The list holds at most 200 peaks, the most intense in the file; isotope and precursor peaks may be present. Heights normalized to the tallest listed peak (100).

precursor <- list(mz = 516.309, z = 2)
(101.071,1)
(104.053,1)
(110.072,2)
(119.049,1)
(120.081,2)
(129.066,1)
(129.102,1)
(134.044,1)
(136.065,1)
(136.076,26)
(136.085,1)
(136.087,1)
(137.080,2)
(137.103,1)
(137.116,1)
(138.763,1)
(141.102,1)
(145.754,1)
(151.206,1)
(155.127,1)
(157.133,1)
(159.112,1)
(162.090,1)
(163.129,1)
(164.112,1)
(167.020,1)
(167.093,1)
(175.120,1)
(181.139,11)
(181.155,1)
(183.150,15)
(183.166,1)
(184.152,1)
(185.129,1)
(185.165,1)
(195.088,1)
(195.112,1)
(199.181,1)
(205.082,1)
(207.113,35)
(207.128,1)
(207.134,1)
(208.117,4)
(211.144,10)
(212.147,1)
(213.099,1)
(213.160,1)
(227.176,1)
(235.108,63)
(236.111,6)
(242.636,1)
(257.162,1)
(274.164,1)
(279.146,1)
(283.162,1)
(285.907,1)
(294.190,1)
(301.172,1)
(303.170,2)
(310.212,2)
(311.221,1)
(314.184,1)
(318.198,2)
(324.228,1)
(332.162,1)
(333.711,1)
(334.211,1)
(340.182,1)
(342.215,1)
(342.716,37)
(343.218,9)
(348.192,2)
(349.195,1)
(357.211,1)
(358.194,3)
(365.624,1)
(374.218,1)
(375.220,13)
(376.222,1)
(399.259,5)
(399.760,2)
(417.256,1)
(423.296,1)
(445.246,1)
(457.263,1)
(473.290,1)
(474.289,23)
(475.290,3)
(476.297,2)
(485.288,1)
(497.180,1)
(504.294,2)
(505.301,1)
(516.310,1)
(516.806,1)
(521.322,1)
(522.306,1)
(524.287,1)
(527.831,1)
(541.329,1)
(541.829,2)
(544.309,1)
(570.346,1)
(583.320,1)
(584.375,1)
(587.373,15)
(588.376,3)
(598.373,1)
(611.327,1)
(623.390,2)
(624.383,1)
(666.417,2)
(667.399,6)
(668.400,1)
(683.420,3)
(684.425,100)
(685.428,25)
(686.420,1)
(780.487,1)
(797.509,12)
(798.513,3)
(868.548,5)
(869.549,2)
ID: YALPLVGHR[Label:13C(6)]
Match confidence: firm
Molecular formula: C42[13C]6H76N14O11 | Monoisotopic mass: 1030.6019 Da | Share of listed intensity explained: 90% | Bond coverage: 8 of 8 | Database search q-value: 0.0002 | From protein: Protein disulfide-isomerase A4 (PDIA4, P13667) | Protein positions: 392-400 | Organism: Homo sapiens | Neutral mass: 1030.603 Da | Stretches of unproven order: none
Peak identities: 110.07 -> imm H; 136.08 -> imm Y; 137.08 -> imm Y M+1; 157.13 -> internal AL-CO; 163.13 -> y1-H2O; 164.11 -> y1-NH3; 167.09 -> internal GH-CO; 181.14 -> y1; 183.15 -> internal LP-CO; 184.15 -> internal LP-CO M+1; 185.13 -> internal AL; 185.17 -> internal LV-CO; 195.09 -> internal GH; 207.11 -> a2; 208.12 -> a2 M+1; 211.14 -> internal LP; 212.15 -> internal LP M+1; 213.16 -> internal LV; 235.11 -> b2; 236.11 -> b2 M+1; 294.19 -> y5^2; 301.17 -> y2-NH3; 310.21 -> internal PLV; 318.20 -> y2; 324.23 -> internal LPL; 342.72 -> y6^2; 343.22 -> y6^2 M+1; 348.19 -> b3; 349.20 -> b3 M+1; 357.21 -> y3-H2O; 358.19 -> y3-NH3; 375.22 -> y3; 376.22 -> y3 M+1; 399.26 -> y7^2; 399.76 -> y7^2 M+1; 423.30 -> internal LPLV; 445.25 -> b4; 457.26 -> y4-NH3; 474.29 -> y4; 475.29 -> y4 M+1; 476.30 -> y4 M+2; 504.29 -> internal PLVGH; 505.30 -> internal PLVGH M+1; 516.31 -> precursor^2; 570.35 -> y5-NH3; 587.37 -> y5; 588.38 -> y5 M+1; 667.40 -> y6-NH3; 668.40 -> y6-NH3 M+1; 684.43 -> y6; 685.43 -> y6 M+1; 780.49 -> y7-NH3; 797.51 -> y7; 798.51 -> y7 M+1; 868.55 -> y8; 869.55 -> y8 M+1

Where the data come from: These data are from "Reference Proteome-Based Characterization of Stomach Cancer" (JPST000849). Derived from Homo sapiens. Protease used: trypsin. MS instrument: Q Exactive | fragmentation: HCD.